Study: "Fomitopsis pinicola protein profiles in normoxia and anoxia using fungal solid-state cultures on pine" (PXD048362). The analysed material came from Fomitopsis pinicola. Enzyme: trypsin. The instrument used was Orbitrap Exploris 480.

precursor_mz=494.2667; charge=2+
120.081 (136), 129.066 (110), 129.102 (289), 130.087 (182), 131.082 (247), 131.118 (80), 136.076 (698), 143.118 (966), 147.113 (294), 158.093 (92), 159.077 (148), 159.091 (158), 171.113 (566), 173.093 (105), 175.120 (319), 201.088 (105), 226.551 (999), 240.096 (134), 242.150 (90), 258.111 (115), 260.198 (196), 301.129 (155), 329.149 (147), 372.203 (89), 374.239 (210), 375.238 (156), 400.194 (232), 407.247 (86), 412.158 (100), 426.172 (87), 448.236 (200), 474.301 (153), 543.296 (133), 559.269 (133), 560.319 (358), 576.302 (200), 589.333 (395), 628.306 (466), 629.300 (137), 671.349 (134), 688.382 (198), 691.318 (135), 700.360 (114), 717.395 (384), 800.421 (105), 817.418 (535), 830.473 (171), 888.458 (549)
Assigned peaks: 147.113 -> y1; 260.198 -> y2; 374.239 -> y3; 560.319 -> y4; 688.382 -> y5; 817.418 -> y6; 888.458 -> y7; 171.113 -> b2; 129.102 -> y1-H2O; 130.087 -> y1-NH3; 543.296 -> y4-NH3; 671.349 -> y5-NH3; 143.118 -> a2; 159.091 -> imm(W)
Leading candidate: VAEQWNIK - 99%
PTMs: none
Elemental formula: C45H70N12O13
Theoretical neutral mass: 986.5185 Da
Intensity explained: 40%
Bond coverage: 7 of 7
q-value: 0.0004
Residues the ladder does not order: none
Looks chimeric with: SALQDVVTR (2+), giving 159.077 -> b2; 175.120 -> y1; 375.238 -> y3; 474.301 -> y4; 589.333 -> y5; 830.473 -> y7